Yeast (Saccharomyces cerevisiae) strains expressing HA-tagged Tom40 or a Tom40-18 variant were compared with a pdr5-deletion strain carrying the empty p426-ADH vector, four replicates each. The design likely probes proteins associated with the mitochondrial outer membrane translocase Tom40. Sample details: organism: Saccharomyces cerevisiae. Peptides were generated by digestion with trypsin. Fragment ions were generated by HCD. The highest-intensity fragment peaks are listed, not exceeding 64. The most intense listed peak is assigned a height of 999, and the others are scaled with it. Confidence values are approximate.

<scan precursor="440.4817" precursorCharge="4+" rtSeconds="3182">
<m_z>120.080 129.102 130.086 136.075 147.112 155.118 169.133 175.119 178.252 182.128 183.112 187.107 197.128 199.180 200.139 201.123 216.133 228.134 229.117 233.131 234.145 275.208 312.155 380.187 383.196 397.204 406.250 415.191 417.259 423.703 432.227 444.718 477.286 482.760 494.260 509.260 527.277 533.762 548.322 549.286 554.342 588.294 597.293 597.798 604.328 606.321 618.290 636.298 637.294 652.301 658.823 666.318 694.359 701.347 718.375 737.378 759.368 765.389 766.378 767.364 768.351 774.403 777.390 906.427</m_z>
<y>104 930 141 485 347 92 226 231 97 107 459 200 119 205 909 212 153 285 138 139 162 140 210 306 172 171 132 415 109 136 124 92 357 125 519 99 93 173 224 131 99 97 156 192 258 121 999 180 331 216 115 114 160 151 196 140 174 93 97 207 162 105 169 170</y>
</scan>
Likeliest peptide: QVSKPVDVENDAAMKK (0.99)
PTMs: none
Elemental formula: C74H127N21O26S
Backbone bonds with an ion: 9 of 15
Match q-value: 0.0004
Order taken from the database: Q1-V2, S3-K4, P5-V8, N10-D11
Peak labels:
147.11  y1
275.21  y2
406.25  y3
477.29  y4
548.32  y5
777.39  y7
906.43  y8
658.82  y12++
766.38  y14++
228.13  b2
129.10  y1-H2O
130.09  y1-NH3
759.37  y7-H2O
380.19  y7-H2O++
444.72  y8-H2O++
737.38  b7-NH3
482.76  b9-H2O++
597.29  b11-H2O++
200.14  a2
312.16  internal-PVD
597.80  b11-H2O++ 13C